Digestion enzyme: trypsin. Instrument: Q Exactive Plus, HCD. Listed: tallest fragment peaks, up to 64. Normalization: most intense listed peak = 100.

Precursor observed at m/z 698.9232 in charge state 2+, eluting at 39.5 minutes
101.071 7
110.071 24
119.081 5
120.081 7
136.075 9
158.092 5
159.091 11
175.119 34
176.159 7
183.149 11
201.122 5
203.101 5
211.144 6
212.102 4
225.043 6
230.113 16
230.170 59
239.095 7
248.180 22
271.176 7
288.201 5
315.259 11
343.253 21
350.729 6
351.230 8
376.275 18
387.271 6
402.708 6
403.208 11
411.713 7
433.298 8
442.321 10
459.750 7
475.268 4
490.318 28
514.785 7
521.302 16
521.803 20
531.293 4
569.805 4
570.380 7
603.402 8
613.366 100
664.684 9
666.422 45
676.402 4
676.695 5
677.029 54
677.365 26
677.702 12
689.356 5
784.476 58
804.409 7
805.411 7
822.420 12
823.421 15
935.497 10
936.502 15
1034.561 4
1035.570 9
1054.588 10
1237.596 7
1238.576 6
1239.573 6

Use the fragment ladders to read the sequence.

Given a precursor m/z of 698.9232 and a charge of 2+, the neutral mass equals 1395.832 Da.

y ladder, read from the C-terminal end, beginning with water plus a proton (19.018):
y1 175.119: +156.101 = R
y2 288.201: +113.082 = L/I
y3 387.271: +99.070 = V
y5 613.366: +226.095 = a gap that could be E + P
y 1054.588: +441.222 = residues left unassigned
Delta mass, final y ion to intact peptide (MH+): 342.25 = L/I with the terminal +229.16

The b ladder begins at 1.007 (a proton) and is read from the N-terminus:
b1 343.253: +342.246 = L/I with the terminal +229.16
b2 442.321: +99.068 = V
b3 570.380: +128.059 = Q
b5 784.476: +214.096 = a gap that could be D + V

Partial sequence: [TMT6plex]-LVQ[gap 214.096][gap 226.095]VLR. L stands for leucine or isoleucine, which have the same mass.

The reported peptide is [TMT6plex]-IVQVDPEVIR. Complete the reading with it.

VD accounts for the 214.096 gap (calc. 214.095).
PE accounts for the 226.095 gap (calc. 226.095).
The peptide's calculated mass is 1395.829 Da.

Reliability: very high
Peak assignments: {"y5": 613.366, "intact tag": 230.170, "b5": 784.476, "y1": 175.119, "b1": 343.253, "a1": 315.259, "b2": 442.321, "y9": 1054.588, "Q immonium": 101.071, "b3": 570.380, "y2-17": 271.176, "y3": 387.271, "y1-17": 158.092, "y2": 288.201}